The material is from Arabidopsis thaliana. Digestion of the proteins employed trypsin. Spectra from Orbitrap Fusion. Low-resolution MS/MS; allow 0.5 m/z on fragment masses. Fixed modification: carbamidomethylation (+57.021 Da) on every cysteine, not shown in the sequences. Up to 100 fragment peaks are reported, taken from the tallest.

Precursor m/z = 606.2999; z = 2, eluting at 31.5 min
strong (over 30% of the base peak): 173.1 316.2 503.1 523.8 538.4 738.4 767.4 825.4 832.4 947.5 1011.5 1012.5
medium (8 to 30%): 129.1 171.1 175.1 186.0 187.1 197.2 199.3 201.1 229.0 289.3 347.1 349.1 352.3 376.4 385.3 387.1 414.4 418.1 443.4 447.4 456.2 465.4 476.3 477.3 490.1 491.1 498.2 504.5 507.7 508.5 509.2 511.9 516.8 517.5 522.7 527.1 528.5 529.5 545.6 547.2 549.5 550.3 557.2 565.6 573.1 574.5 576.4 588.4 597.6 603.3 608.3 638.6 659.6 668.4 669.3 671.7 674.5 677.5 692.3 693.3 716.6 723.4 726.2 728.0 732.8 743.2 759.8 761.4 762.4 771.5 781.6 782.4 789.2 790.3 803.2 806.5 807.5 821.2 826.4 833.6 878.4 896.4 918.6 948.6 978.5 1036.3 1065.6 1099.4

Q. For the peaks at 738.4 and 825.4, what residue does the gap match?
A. The distance between the peaks is 87.0, which fits the residue mass of serine (S), 87.0.

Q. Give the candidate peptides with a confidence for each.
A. SLDASTM[Oxidation]TTLR (confidence 99%)

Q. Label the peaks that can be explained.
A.
1011.5 y9
825.4 y7
173.1 a2
1012.5 y9 iso1
738.4 y6
316.2 b3
201.1 b2
597.6 p-H2O++
826.4 y7 iso1
896.4 y8
456.2 b5-H2O
175.1 y1
557.2 b6-H2O
878.4 y8-H2O
387.1 b4

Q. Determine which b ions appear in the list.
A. b2, b3 and b4.

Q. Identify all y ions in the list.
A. y1, y6, y7, y8 and y9.